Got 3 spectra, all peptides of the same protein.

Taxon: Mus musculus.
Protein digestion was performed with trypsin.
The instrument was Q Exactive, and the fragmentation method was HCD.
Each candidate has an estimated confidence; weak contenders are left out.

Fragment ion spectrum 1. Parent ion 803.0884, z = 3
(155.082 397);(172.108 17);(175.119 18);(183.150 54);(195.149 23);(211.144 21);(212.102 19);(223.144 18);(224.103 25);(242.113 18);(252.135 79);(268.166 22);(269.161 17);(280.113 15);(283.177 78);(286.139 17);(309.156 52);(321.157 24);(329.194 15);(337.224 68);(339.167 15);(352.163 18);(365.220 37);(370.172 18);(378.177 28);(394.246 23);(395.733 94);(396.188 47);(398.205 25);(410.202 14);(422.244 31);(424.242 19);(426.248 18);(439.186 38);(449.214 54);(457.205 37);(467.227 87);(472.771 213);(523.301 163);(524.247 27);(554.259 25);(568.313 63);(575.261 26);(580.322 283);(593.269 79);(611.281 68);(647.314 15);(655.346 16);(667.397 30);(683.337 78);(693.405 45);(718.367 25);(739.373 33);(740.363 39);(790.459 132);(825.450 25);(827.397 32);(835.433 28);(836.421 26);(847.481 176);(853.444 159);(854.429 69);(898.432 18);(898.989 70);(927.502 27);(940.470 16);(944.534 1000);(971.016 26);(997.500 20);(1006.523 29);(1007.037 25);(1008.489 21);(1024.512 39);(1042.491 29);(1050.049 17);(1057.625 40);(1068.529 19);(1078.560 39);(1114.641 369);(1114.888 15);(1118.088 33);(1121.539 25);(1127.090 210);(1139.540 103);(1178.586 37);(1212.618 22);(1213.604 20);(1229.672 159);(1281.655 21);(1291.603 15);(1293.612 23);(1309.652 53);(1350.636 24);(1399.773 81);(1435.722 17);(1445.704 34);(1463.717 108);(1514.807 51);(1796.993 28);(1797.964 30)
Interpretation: GPPGSAGSPGKDGLN[+0.9840]GLPGPIGPPGPR
Confidence: almost certain, 99%
Peak labels: b(2) at 155.082, y(1) at 175.119, internal LP-CO at 183.150, internal LP at 211.144, internal PGS-H2O at 224.103, internal PGS at 242.113, b(3) at 252.135, internal GLP at 268.166, internal PGK at 283.177, internal DGL at 286.139, b(4) at 309.156, y(3) at 329.194, internal PPGS at 339.167, internal LPGP at 365.220, internal PGSAG at 370.172, b(5)-H2O at 378.177, y(8)++ at 395.733, b(5) at 396.188, internal PGKD at 398.205, internal PPGSA at 410.202, internal PGPIG at 422.244, y(9)++ at 424.242, y(4) at 426.248, b(6)-H2O at 449.214, internal PGSAGS at 457.205, b(6) at 467.227, y(10)++ at 472.771, y(5) at 523.301, b(7) at 524.247, internal PGKDGL at 568.313, y(6) at 580.322, b(8)-H2O at 593.269, b(8) at 611.281, b(15)++ at 647.314, y(7) at 693.405, y(8) at 790.459, y(9) at 847.481, y(19)++ at 898.989, y(10)-NH3 at 927.502, y(10) at 944.534, y(21)++ at 971.016, y(23)++ at 1050.049, y(11) at 1057.625, y(24)++ at 1078.560, y(12) at 1114.641, y(25)-H2O++ at 1118.088, y(25)++ at 1127.090, b(14) at 1178.586, y(13) at 1229.672, b(15) at 1293.612, b(16) at 1350.636, y(15) at 1399.773, a(17) at 1435.722, b(17)-H2O at 1445.704, b(17) at 1463.717, y(16) at 1514.807

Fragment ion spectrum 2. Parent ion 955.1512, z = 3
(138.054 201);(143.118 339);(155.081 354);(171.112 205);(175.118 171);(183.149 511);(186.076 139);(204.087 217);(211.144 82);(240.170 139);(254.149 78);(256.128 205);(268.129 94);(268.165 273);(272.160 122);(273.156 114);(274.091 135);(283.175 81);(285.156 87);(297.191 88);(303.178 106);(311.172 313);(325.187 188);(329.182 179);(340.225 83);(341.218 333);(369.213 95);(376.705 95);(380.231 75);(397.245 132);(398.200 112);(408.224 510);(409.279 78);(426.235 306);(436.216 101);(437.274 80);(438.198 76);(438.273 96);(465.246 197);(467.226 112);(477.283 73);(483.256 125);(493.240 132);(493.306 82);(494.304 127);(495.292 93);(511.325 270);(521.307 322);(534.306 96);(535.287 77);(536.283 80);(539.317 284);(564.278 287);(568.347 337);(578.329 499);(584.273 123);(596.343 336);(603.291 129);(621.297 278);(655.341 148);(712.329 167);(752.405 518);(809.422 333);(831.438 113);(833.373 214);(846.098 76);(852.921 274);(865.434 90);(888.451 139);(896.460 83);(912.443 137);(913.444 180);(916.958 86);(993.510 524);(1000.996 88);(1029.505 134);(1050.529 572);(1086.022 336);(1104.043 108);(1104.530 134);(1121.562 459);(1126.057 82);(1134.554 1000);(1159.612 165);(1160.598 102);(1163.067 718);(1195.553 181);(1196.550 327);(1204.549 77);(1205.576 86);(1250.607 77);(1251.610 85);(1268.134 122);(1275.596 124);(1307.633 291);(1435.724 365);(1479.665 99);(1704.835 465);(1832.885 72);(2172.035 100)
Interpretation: GLTGPIGPP[+15.9949]GPAGAPGDKGEAGPSGPPGPTGAR
Confidence: highly likely, 90%
Peak labels: a(2) at 143.118, internal GP at 155.081, b(2) at 171.112, y(1) at 175.118, internal PI-CO at 183.149, internal PI at 211.144, b(3)-H2O at 254.149, internal TGP at 256.128, internal GPP[+15.9949] at 268.129, internal GPI at 268.165, b(3) at 272.160, y(3) at 303.178, b(4)-H2O at 311.172, internal GPIG at 325.187, b(4) at 329.182, internal LTGP at 369.213, y(8)++ at 376.705, internal PGDK at 398.200, b(5)-H2O at 408.224, b(5) at 426.235, internal PP[+15.9949]GPA at 436.216, internal P[+15.9949]GPAGA at 467.226, internal PP[+15.9949]GPAG at 493.240, a(6) at 511.325, b(6)-H2O at 521.307, internal PIGPP[+15.9949]G at 535.287, b(6) at 539.317, a(7) at 568.347, b(7)-H2O at 578.329, b(7) at 596.343, y(7) at 655.341, y(8) at 752.405, y(9) at 809.422, y(19)++ at 852.921, y(20)++ at 888.451, y(10) at 896.460, y(21)++ at 916.958, y(11) at 993.510, y(23)++ at 1000.996, y(24)++ at 1029.505, y(12) at 1050.529, y(25)++ at 1086.022, y(13)-NH3 at 1104.530, y(13) at 1121.562, y(26)-NH3++ at 1126.057, y(26)++ at 1134.554, b(14) at 1159.612, y(27)++ at 1163.067, y(14) at 1250.607, y(14) isotope at 1251.610, y(29)++ at 1268.134, y(15) at 1307.633, y(16) at 1435.724, y(19) at 1704.835, y(21) at 1832.885

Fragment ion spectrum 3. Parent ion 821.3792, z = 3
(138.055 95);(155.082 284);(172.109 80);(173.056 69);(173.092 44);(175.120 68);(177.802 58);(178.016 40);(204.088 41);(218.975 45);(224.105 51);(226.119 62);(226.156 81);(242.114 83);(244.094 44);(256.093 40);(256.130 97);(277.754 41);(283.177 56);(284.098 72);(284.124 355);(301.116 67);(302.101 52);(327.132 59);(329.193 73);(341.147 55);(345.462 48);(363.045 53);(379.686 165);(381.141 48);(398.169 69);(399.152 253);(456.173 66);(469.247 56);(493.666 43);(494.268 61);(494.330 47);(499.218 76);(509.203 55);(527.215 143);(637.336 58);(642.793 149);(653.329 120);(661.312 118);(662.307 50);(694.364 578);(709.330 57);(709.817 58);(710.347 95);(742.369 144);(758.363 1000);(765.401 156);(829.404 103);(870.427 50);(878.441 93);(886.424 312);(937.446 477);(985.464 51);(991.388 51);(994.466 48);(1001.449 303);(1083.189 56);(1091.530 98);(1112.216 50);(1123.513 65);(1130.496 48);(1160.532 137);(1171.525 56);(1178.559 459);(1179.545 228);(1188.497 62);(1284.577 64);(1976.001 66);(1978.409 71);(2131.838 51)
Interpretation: GDAGPAGPKGEPGSPGEN[+0.9840]GAPGQM[+15.9949]GPR
Confidence: highly likely, 85%
Lower-ranked matches: GDAGPAGPKGEPGSPGEN[+0.9840]GAP[+15.9949]GQMGPR (less likely, 15%)
The peaks do not settle the modification site.
Peak labels under the best match: internal GP at 155.082, b(2) at 173.056, y(1) at 175.120, internal PGS-H2O at 224.105, internal AGP at 226.119, internal PK at 226.156, internal PGS at 242.114, b(3) at 244.094, internal GPK at 283.177, internal GEP at 284.124, b(4) at 301.116, internal GEN[+0.9840] at 302.101, y(3) at 329.193, internal DAGP at 341.147, y(7)++ at 379.686, b(5) at 398.169, internal PGEN[+0.9840] at 399.152, internal PGEN[+0.9840]G at 456.173, internal PGEN[+0.9840]GA at 527.215, y(13)++ at 642.793, y(6) at 661.312, y(7)-CH4SO at 694.364, y(7) at 758.363, y(8)-CH4SO at 765.401, y(8) at 829.404, y(9) at 886.424, b(11) at 937.446, y(10) at 1001.449, b(13) at 1091.530, y(12)-CH4SO at 1123.513, y(11) at 1130.496, b(14)-H2O at 1160.532, b(14) at 1178.559, y(13) at 1284.577

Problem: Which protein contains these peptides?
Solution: Collagen alpha-1(I) chain (Col1a1, P11087).

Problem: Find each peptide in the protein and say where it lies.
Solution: GDAGPAGPKGEPGSPGENGAPGQMGPR (267-293), GLTGPIGPPGPAGAPGDKGEAGPSGPPGPTGAR (753-785), GPPGSAGSPGKDGLNGLPGPIGPPGPR (1131-1157).

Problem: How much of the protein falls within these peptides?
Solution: 87 of 1453 residues (6%).